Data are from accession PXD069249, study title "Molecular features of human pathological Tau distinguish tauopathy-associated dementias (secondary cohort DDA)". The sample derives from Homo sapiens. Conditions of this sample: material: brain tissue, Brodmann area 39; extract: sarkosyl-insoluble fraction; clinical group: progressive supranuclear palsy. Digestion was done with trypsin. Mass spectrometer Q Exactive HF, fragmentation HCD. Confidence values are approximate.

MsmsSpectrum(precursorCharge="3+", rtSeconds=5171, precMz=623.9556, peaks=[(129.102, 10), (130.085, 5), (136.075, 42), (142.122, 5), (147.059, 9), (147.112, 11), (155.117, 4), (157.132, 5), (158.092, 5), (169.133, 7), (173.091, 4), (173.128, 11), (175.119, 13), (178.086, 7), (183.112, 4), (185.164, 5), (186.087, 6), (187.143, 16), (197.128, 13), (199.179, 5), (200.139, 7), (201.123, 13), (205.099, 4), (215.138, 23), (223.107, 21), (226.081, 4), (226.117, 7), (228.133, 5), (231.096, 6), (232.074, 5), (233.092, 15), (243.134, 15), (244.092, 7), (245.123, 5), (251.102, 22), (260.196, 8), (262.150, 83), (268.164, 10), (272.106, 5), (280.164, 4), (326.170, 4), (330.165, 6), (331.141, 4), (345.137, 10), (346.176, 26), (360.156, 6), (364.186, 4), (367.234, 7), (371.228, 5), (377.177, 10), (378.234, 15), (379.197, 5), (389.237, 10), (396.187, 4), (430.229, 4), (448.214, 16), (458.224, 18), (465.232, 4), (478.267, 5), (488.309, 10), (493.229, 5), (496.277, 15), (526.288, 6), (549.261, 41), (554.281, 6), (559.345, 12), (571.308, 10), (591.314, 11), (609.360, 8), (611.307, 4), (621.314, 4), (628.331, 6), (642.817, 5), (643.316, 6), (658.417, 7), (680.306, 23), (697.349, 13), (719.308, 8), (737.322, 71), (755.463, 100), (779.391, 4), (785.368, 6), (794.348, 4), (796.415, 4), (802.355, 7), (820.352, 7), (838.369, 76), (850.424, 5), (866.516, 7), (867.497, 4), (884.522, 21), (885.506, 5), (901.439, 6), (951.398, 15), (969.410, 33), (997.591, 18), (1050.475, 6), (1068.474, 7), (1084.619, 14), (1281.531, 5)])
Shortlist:
1) ITENIGC(pam)VMTGMTADSR (confidence 99%)
PTMs: propionamide on C7
Monoisotopic mass: 1868.8431 Da
Backbone bonds with an ion: 14 of 16
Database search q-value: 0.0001
Source protein: Proteasome subunit alpha type-6 (PSMA6, P60900)
Residues: 72-88
Protein's organism: Homo sapiens
Neutral mass: 1868.845 Da
Order not shown by the fragments: I1-T2, E3-N4
Peak identities: 158.092 is y1-NH3, 173.091 is internal TA, 175.119 is y1, 187.143 is a2, 197.128 is b2-H2O, 200.139 is internal NI-CO, 205.099 is internal MT-CO, 215.138 is b2, 226.081 is internal EN-H2O, 228.133 is internal NI, 231.096 is internal TE, 232.074 is internal GC(pam), 233.092 is internal MT, 244.092 is internal EN, 245.123 is y2-NH3, 262.150 is y2, 326.170 is b3-H2O, 331.141 is internal GC(pam)V, 345.137 is internal TEN, 377.177 is y3, 430.229 is a4, 448.214 is y4, 458.224 is b4, 549.261 is y5, 554.281 is b5-NH3, 571.308 is b5, 611.307 is b6-NH3, 628.331 is b6, 680.306 is y6, 719.308 is y7-H2O, 737.322 is y7, 820.352 is y8-H2O, 838.369 is y8, 901.439 is b8, 951.398 is y9-H2O, 969.410 is y9, 1050.475 is y10-H2O, 1068.474 is y10, 1281.531 is y12-H2O
Looks chimeric with: YSLEPVAVELK, 2+, precursor 624.35. Ions: 147.112 is y1, 251.102 is b2, 260.196 is y2, 364.186 is b3, 389.237 is y3, 488.309 is y4, 493.229 is b4, 559.345 is y5, 755.463 is y7, 997.591 is y9, 1084.619 is y10